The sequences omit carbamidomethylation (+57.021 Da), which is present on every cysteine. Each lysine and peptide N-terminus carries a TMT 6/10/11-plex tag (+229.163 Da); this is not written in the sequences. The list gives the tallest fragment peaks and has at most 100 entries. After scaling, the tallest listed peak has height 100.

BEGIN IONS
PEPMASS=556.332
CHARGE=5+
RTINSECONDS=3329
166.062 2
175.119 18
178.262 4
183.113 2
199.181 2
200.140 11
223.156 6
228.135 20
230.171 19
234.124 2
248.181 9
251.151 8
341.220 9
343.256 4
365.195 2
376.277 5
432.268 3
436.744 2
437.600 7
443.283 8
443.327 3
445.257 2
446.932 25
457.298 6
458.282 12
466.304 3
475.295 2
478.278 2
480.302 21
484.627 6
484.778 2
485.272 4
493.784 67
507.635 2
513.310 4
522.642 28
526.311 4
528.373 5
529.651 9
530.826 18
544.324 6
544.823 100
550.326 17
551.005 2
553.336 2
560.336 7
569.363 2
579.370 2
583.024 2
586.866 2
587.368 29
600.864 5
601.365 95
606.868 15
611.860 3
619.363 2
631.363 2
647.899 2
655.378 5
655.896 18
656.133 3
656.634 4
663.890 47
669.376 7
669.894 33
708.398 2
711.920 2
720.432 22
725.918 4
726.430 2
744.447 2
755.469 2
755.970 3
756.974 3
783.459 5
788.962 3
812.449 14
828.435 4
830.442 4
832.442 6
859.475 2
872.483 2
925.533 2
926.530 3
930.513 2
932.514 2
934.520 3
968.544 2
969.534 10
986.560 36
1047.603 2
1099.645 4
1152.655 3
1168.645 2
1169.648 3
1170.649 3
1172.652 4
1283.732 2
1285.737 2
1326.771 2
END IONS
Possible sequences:
  LDSGKELHINIIPNKQDR (prob. 50%)
  LDSGKELHINLIPNKQDR (prob. 50%)
Precursor neutral mass: 2776.624 Da
Explained peaks (first sequence):
175.119 y1
445.257 y5^2
986.560 y6
493.784 y6^2
1099.645 y7
550.326 y7^2
606.868 y8^2
1326.771 y9
663.890 y9^2
720.432 y10^2
788.962 y11^2
526.311 y11^3
343.256 b1
458.282 b2
480.302 b5^2
544.823 b6^2
601.365 b7^2
669.894 b8^2
446.932 b8^3
726.430 b9^2
484.627 b9^3
783.459 b10^2
522.642 b10^3
560.336 b11^3
872.483 y5-NH3
436.744 y5-NH3^2
968.544 y6-H2O
969.534 y6-NH3
484.778 y6-H2O^2
485.272 y6-NH3^2
655.378 y9-NH3^2
711.920 y10-NH3^2
200.140 IN-CO internal
223.156 LH-CO internal
228.135 IN internal
251.151 LH internal
341.220 INI internal
365.195 HIN internal
478.278 LHIN internal
569.363 PNK internal
631.363 SGKE internal
812.449 PNKQD internal
230.171 intact tag

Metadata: The sample was taken from Cricetulus griseus. The sample: tmt channels: CHO-K1-IgG cells, CHL-YN-IgG cells, lung tissue (triplicates); fraction: 24. Enzyme used for proteolysis: trypsin. MS instrument: Orbitrap Fusion Lumos | fragmentation: HCD.